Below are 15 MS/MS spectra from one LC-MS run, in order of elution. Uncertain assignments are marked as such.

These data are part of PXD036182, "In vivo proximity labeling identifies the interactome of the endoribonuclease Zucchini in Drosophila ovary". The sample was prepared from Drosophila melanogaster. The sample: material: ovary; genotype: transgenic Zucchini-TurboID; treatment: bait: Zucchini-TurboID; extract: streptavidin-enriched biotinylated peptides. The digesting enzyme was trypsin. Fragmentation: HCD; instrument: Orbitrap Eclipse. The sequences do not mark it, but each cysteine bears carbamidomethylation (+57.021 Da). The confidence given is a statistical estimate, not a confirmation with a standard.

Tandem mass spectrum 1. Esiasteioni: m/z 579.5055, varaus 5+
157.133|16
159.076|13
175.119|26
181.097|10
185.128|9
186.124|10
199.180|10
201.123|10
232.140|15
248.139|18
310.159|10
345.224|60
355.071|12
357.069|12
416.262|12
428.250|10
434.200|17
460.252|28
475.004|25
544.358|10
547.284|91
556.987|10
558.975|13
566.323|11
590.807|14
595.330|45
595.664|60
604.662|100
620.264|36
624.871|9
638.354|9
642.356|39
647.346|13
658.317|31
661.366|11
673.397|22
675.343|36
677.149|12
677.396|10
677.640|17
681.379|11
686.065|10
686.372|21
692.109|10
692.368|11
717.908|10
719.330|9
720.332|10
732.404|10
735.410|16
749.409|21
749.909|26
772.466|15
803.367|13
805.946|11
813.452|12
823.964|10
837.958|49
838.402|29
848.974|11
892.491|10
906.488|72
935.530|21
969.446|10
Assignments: 604.66 b15 3+, 547.28 y5, 906.49 b15 2+, 345.22 y3, 837.96 b14 2+, 642.36 b16 3+, 675.34 y6, 658.32 y6-NH3, 838.40 y7, 460.25 y4, 175.12 y1, 232.14 y2, 558.98 b14 3+, 159.08 a2, 969.45 y8, 428.25 b4
Top hit: DAKLVAQCRTRVLYHLMYQSDLGR, probability 0.90
Intensity explained: 46%
Backbone bonds with an ion: 11 of 23
Organism: Drosophila melanogaster
Observed mass: 2892.491 Da

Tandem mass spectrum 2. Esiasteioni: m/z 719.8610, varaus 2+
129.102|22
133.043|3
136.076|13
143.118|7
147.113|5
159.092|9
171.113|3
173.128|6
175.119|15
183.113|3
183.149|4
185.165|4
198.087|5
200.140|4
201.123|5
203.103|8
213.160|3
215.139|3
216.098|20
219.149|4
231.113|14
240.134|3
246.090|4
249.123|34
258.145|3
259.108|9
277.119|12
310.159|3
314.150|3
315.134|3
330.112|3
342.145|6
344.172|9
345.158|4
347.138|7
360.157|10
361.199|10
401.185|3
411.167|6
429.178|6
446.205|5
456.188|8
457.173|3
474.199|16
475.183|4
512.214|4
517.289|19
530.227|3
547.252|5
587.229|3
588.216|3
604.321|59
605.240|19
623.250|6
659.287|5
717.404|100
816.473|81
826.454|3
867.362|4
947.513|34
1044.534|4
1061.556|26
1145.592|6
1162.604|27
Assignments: 717.40 y6, 816.47 y7, 604.32 y5, 249.12 a2, 947.51 y8, 1162.60 y10, 1061.56 y9, 216.10 int TN, 605.24 b5-H2O, 517.29 y4, 474.20 b4-H2O, 175.12 y1, 277.12 b2, 361.20 y2, 360.16 b3-H2O, 344.17 y2-NH3, 159.09 imm. W, 259.11 b2-H2O, 347.14 int TNM, 623.25 b5, 173.13 int IS-CO, 446.21 int TNMV, 201.12 int IS, 198.09 int TN-H2O, 345.16 int NMV, 185.17 int VI-CO, 475.18 b4-NH3, 246.09 int NM, 1044.53 y9-NH3, 240.13 int ISG-H2O, 183.11 int IS-H2O, 213.16 int VI, 258.15 int ISG
Top hit: EFTNMVISGVWR, probability 0.99
Intensity explained: 77%
Backbone bonds with an ion: 9 of 11
Organism: Drosophila melanogaster
Observed mass: 1437.707 Da

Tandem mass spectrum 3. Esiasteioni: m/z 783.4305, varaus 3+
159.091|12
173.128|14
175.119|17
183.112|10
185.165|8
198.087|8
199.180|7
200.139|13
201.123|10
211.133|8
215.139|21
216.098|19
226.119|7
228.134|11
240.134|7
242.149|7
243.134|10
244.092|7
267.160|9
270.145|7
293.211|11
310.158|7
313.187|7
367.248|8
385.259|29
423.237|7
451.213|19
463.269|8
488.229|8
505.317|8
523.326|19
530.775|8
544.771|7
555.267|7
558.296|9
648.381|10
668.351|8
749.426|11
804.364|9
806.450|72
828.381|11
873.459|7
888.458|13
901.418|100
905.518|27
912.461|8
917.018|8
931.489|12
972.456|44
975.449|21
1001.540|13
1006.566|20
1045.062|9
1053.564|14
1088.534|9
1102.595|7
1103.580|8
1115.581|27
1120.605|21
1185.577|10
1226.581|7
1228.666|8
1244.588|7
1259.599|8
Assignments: 806.45 y7, 905.52 y8, 1115.58 b9, 215.14 a2, 1120.61 y10, 1006.57 y9, 175.12 y1, 888.46 b7, 1001.54 b8, 749.43 y6, 243.13 b2, 648.38 y5, 558.30 b9 2+, 1045.06 y18-NH3 2+, 1228.67 b10, 1103.58 y10-NH3, 1102.60 y10-H2O
Top hit: LEDFQRVININTVGTFNVIR, probability 0.99
Intensity explained: 34%
Backbone bonds with an ion: 11 of 19
Organism: Drosophila melanogaster
Observed mass: 2347.270 Da

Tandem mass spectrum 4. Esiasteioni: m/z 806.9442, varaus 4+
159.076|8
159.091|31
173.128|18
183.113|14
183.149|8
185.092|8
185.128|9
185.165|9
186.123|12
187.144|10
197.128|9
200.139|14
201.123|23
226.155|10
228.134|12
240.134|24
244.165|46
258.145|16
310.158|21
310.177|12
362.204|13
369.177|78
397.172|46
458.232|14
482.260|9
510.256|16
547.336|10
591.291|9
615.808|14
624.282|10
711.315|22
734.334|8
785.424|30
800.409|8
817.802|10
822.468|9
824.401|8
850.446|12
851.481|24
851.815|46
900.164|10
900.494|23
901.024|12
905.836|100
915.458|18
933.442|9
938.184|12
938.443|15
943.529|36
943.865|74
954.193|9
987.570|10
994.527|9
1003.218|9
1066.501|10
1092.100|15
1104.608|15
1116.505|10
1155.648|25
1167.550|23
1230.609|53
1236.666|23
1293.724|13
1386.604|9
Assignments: 905.84 y24 3+, 369.18 a4, 943.87 y25 3+ 13C, 244.17 y2, 851.82 y23 3+ 13C, 397.17 b4, 943.53 y25 3+, 1155.65 b21 2+, 851.48 y23 3+, 915.46 y8, 510.26 b5, 458.23 y8 2+, 817.80 y22 3+, 226.16 y2-H2O, 482.26 a5, 994.53 b27 3+
Top hit: (pyro)-QGDIIYTQVTRLASGNRLIVKPLCTAEPK, probability 0.60; else none of these, probability 0.40
Observed mass: 3223.748 Da

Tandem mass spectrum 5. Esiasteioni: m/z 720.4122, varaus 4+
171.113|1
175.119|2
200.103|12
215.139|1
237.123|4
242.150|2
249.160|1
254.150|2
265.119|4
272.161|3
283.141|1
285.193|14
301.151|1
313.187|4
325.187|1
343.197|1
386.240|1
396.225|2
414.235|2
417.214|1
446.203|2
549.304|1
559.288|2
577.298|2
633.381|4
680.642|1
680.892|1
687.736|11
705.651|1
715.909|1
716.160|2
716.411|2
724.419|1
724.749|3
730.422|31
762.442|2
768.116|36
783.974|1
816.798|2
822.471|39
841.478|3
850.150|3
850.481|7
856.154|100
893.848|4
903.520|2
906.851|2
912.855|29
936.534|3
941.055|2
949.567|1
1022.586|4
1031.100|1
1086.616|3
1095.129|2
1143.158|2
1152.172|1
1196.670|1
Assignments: 856.15 y22 3+, 822.47 y21 3+, 768.12 y20 3+, 730.42 y19 3+, 912.86 y24 3+, 285.19 a4, 200.10 b3, 687.74 y18 3+, 893.85 y23 3+, 237.12 int TY-CO, 265.12 int TY, 633.38 y17 3+, 1022.59 y18-NH3 2+, 313.19 b4, 1086.62 y19-NH3 2+, 272.16 int GIT, 936.53 y25 3+, 175.12 y1, 414.24 b5, 941.06 y17-NH3 2+, 559.29 b6-H2O, 1095.13 y19 2+, 716.41 precursor-NH3 4+ 13C, 903.52 y8, 242.15 int IQ, 716.16 precursor-NH3 4+, 577.30 b6, 396.23 b5-H2O, 254.15 int GIT-H2O, 1143.16 y20-NH3 2+, 1031.10 y18 2+, 949.57 y17 2+, 215.14 int IT, 171.11 int GI, 715.91 precursor-H2O 4+, 343.20 int AGIT, 549.30 a6, 783.97 y14-NH3 2+, 386.24 a5
Top hit: AAGITYIQYSNIAARILRESLKTGLR, probability 0.90
Intensity explained: 90%
Backbone bonds with an ion: 11 of 25
Organism: Drosophila melanogaster
Observed mass: 2877.620 Da

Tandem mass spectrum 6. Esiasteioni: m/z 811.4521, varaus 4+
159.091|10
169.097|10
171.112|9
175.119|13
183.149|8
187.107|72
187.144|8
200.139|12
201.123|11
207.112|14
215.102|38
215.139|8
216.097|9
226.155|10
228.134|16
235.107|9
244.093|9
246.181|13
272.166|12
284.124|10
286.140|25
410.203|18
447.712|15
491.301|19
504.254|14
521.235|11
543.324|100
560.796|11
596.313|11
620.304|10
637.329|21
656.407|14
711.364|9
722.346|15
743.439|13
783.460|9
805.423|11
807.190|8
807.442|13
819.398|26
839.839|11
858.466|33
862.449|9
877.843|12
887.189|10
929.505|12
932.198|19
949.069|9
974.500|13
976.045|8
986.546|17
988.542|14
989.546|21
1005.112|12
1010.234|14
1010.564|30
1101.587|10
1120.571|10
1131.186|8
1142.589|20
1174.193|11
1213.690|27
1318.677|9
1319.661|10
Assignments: 187.11 a2, 215.10 b2, 1010.56 y28 3+ 13C, 1213.69 y11, 286.14 b3, 932.20 y26 3+, 986.55 y27 3+, 988.54 y9, 1010.23 y28 3+, 807.44 precursor-NH3 4+ 13C, 246.18 y2, 1005.11 y19 2+, 877.84 y25 3+, 807.19 precursor-NH3 4+
Top hit: DVAYYDGLSHLIVSVGLVKPKPGVFVQDVK, probability 0.90
Intensity explained: 31%
Backbone bonds with an ion: 8 of 29
Organism: Drosophila melanogaster
Observed mass: 3241.779 Da

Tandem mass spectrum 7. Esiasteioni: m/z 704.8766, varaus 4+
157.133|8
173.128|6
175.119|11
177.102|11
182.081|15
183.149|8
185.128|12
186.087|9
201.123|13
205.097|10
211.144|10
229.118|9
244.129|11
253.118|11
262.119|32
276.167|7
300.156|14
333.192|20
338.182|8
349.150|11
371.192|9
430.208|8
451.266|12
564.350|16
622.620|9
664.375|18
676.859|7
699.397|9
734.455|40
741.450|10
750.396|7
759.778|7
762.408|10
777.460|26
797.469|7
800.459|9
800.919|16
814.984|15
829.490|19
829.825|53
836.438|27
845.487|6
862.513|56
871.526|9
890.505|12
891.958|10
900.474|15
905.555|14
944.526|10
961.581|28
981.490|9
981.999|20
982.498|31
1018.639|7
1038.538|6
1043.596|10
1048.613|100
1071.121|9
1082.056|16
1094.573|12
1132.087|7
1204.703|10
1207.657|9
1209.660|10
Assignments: 982.50 y16 2+ 13C, 836.44 y14 2+, 982.00 y16 2+, 1082.06 y18 2+, 800.92 y13 2+, 900.47 y15 2+, 890.51 y7, 175.12 y1, 891.96 y15-NH3 2+, 762.41 y6, 371.19 b4, 750.40 y12 2+, 276.17 y2, 676.86 y11 2+, 1038.54 y17 2+
Top hit: AALDLAVSLYQATFDYAIKTKQETR, probability 0.98
Intensity explained: 21%
Backbone bonds with an ion: 13 of 24
Organism: Drosophila melanogaster
Observed mass: 2815.477 Da
Likely also present: GFGVSVQGIIIYR/2 at m/z 704.90, with 205.10 b2, 262.12 b3, 338.18 y2, 451.27 y3, 564.35 y4, 734.46 y6, 862.51 y7, 961.58 y8, 1048.61 y9, 1204.70 y11

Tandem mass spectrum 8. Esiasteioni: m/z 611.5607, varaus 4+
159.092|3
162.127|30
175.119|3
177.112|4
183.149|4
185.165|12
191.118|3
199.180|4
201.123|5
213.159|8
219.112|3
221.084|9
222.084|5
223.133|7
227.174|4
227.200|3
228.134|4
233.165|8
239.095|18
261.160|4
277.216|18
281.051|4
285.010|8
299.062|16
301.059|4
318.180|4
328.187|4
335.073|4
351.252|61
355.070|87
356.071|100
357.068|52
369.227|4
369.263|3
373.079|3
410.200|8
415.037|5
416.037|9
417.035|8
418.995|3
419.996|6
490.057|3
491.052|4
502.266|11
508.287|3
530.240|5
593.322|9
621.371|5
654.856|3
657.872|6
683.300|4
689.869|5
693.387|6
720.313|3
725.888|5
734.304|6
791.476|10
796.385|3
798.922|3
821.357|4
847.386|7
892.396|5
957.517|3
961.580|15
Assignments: 847.39 b7, 657.87 y11-CH4SO 2+, 734.30 b6, 689.87 y11 2+, 798.92 y13 2+, 159.09 imm. W
Top hit: SSGRCWLFAALNCIRLPFM(ox)K, probability 0.60; else none of these, probability 0.40
Observed mass: 2442.214 Da

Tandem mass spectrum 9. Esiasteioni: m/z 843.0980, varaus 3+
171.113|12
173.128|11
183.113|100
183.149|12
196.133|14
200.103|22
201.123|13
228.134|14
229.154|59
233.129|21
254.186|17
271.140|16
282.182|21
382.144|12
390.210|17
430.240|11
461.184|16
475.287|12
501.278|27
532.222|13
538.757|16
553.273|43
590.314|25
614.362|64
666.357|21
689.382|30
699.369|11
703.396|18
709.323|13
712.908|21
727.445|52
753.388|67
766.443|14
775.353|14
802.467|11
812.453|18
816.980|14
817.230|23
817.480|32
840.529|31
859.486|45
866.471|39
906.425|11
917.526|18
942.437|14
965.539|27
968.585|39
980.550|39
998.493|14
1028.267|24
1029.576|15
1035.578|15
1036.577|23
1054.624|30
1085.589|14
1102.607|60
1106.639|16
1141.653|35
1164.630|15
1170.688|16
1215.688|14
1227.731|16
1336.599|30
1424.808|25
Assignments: 1102.61 y10, 590.31 y5, 703.40 y6, 917.53 y8, 1085.59 y10-NH3, 1215.69 y11, 709.32 b6, 382.14 b3, 475.29 y4
Top hit: YAM(ox)LDVLNTGAM(ox)IGQTLIDLTNK, probability 0.90
Intensity explained: 12%
Backbone bonds with an ion: 8 of 22
Observed mass: 2526.272 Da

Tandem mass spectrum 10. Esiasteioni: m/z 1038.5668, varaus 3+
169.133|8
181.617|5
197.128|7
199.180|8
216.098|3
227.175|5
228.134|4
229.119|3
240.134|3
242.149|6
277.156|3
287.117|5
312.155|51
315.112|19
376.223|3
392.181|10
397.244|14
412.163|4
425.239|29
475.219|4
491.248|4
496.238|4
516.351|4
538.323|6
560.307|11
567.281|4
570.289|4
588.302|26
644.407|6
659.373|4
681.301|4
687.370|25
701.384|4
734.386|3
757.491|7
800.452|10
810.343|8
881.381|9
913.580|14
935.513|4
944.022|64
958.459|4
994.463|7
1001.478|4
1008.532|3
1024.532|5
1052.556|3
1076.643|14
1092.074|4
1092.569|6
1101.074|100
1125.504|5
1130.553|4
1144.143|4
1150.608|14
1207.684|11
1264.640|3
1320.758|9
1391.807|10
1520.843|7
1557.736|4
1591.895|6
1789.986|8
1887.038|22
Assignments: 1101.07 y20 2+, 944.02 y17 2+, 312.16 int PVD, 425.24 int IPVD, 588.30 int PVDIY, 687.37 int PVDIYV, 1887.04 y17, 315.11 int PGC, 1076.64 y9, 1150.61 y21 2+, 913.58 y8, 1207.68 y10, 392.18 int DIY, 1391.81 y12, 1320.76 y11, 169.13 int PV-CO, 199.18 a2, 1789.99 y16, 197.13 int PV, 1520.84 y13, 757.49 y6, 644.41 y5, 538.32 b5, 242.15 int LQ, 1092.57 y20-NH3 2+, 1591.90 y14, 227.18 b2, 516.35 y4, 935.51 y17-NH3 2+, 496.24 int PPTAE, 412.16 int PGCP, 1092.07 y20-H2O 2+, 491.25 int VDIY, 229.12 int DI, 376.22 int IYV, 1052.56 y19 2+, 277.16 int IY
Top hit: IIPVDIYVPGCPPTAEALMYGVLQLQKK, probability 0.99
Intensity explained: 79%
Backbone bonds with an ion: 17 of 27
Organism: Drosophila melanogaster
Observed mass: 3112.679 Da

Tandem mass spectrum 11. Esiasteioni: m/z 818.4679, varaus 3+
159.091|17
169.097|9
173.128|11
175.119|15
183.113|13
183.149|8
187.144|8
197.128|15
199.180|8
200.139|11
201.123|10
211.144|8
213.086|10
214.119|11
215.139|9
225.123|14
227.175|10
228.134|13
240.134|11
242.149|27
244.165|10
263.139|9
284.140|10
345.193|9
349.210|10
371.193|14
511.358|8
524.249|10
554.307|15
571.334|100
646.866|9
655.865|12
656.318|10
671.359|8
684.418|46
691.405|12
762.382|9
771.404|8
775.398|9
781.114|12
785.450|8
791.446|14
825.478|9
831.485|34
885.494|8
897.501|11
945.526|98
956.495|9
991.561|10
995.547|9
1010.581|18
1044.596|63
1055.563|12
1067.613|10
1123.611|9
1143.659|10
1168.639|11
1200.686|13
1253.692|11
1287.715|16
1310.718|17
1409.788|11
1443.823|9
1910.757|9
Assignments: 571.33 y4, 945.53 y7, 1044.60 y8, 684.42 y5, 831.49 y6, 242.15 b2, 1010.58 b9, 1310.72 b13, 159.09 imm. W, 1287.72 y11, 175.12 y1, 554.31 y4-NH3, 371.19 b3, 225.12 b2-NH3, 1200.69 y10, 655.87 b13 2+, 214.12 int VN, 1409.79 b14, 1253.69 b12, 897.50 b8, 1067.61 b10, 1143.66 y9, 227.18 int LI, 656.32 b6, 284.14 int PW, 1443.82 y13, 646.87 b13-H2O 2+, 211.14 int LP, 199.18 int LI-CO, 885.49 b17 2+, 183.15 int LP-CO
Top hit: LQEEGVKLIGVSGVVNFLPWLR, probability 0.99
Intensity explained: 67%
Backbone bonds with an ion: 15 of 21
Organism: Drosophila melanogaster
Observed mass: 2452.382 Da

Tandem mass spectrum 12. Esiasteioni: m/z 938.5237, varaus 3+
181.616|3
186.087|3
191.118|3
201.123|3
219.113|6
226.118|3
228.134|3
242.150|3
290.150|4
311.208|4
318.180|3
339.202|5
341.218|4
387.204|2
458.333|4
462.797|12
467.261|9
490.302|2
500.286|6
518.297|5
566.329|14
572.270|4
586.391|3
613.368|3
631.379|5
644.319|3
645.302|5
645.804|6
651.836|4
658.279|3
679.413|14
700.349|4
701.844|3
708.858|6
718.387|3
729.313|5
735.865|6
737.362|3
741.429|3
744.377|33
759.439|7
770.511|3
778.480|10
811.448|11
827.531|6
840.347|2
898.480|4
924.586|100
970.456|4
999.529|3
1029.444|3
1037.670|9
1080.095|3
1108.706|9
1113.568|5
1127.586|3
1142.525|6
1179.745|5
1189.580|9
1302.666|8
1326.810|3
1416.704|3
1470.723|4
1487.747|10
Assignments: 924.59 y9, 566.33 int PGAIQV, 462.80 y9 2+, 1487.75 b14, 467.26 int PGAIQ, 1189.58 b11, 1037.67 y10, 1108.71 y11, 1302.67 b12, 759.44 b7, 827.53 y8, 500.29 b5-H2O, 219.11 int AF, 631.38 b6, 1179.75 y12, 518.30 b5, 339.20 int AIPG, 290.15 int AFA, 1470.72 b14-NH3, 341.22 int IQV, 458.33 y4, 228.13 int NI, 741.43 b7-H2O, 586.39 y5, 1416.70 b13, 201.12 b2, 242.15 int LQ, 226.12 int PGA, 1326.81 y13, 613.37 b6-H2O, 318.18 int LGF, 770.51 y7, 186.09 int NA, 191.12 int AF-CO, 490.30 a5
Top hit: LSLGFLQSNDNINAFAAIPGAIQVLVK, probability 0.99
Intensity explained: 63%
Backbone bonds with an ion: 16 of 26
Organism: Drosophila melanogaster
Observed mass: 2812.549 Da
Likely also present: FPAQNCPDVLFLALLNTSPPMTPLR/3 at m/z 938.16, with 811.45 y7, 898.48 y8, 999.53 y9, 1029.44 b9, 1113.57 y10, 1142.53 b10

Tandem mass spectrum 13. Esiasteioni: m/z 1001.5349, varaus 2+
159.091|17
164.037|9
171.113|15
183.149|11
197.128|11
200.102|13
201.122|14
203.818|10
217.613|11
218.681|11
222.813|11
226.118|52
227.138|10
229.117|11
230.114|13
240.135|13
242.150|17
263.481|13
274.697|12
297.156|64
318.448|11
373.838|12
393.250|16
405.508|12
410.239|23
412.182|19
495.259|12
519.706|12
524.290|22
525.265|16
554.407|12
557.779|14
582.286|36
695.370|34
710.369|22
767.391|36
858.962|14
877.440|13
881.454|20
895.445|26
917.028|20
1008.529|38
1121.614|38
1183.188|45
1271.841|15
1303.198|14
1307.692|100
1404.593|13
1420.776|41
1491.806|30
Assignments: 1307.69 y10, 297.16 int PQA, 226.12 int PQ, 1420.78 y11, 1121.61 y9, 1008.53 y8, 767.39 y6, 582.29 b6, 695.37 b7, 1491.81 y12, 895.45 y7, 410.24 int PQAI, 524.29 y4, 710.37 y5, 881.45 b8, 412.18 int DPQA, 242.15 int LQ, 159.09 imm. W, 393.25 y3, 171.11 b2, 858.96 y14 2+, 201.12 int ID-CO, 200.10 int QA, 229.12 int ID
Top hit: GIDPQAIWLLQGWMFVK, probability 0.99
Intensity explained: 67%
Backbone bonds with an ion: 12 of 16
Organism: Drosophila melanogaster
Observed mass: 2001.055 Da

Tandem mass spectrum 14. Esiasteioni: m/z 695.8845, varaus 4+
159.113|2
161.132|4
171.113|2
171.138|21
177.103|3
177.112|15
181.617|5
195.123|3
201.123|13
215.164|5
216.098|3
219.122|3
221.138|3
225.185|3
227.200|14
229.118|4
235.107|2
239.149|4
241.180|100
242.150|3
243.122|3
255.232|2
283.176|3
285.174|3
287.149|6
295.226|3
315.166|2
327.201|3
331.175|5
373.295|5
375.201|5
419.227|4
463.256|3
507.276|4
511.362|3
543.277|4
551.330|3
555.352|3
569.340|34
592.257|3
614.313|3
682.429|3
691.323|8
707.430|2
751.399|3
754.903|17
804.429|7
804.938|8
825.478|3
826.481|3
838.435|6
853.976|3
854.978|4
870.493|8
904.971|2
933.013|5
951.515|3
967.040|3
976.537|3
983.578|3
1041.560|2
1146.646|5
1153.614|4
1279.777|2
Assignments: 754.90 y13 2+, 201.12 a2, 870.49 y7, 933.01 y17 2+, 1146.65 y9, 229.12 b2, 543.28 b5, 983.58 y8, 853.98 y15 2+, 707.43 y6
Top hit: DLTNVFLISAVVGSAFYIYGRPHLK, probability 0.90
Intensity explained: 15%
Backbone bonds with an ion: 9 of 24
Organism: Drosophila melanogaster
Observed mass: 2779.509 Da

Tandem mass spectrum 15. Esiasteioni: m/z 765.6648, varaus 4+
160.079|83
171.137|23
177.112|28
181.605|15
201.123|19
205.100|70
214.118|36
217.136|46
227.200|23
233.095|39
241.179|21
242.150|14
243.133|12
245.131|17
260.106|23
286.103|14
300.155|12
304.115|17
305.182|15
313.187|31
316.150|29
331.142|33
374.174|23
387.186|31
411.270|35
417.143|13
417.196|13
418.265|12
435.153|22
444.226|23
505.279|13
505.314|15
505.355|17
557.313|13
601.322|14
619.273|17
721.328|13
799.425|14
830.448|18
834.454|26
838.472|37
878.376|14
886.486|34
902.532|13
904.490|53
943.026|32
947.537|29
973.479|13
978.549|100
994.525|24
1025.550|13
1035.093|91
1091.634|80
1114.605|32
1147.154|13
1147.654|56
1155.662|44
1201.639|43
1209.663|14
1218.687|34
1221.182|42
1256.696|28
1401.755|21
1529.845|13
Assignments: 978.55 y18 2+, 1035.09 y19 2+, 1091.63 y20 2+, 205.10 a2, 1155.66 y21 2+, 1201.64 y11, 1221.18 y22 2+, 233.10 b2, 886.49 y16 2+, 331.14 int AMQ, 943.03 y17 2+, 1114.61 y10, 387.19 int SDIA, 316.15 int SDI, 1256.70 y23 2+, 260.11 int MQ, 444.23 int IAMQ, 435.15 b4, 1401.76 b13, 201.12 y2-NH3, 619.27 b6, 304.12 int TSD, 305.18 y3, 286.10 int TSD-H2O, 878.38 b8, 242.15 int QL, 601.32 y11 2+, 417.20 int TSDI, 902.53 y8, 417.14 b4-H2O, 1529.85 y14, 1147.15 y21-NH3 2+, 243.13 int LE, 418.27 y4, 300.16 int DIA
Top hit: MTSDIAMQLIAILEKTVSPDKNELLSAK, probability 0.99
Intensity explained: 57%
Backbone bonds with an ion: 17 of 27
Organism: Drosophila melanogaster
Observed mass: 3058.630 Da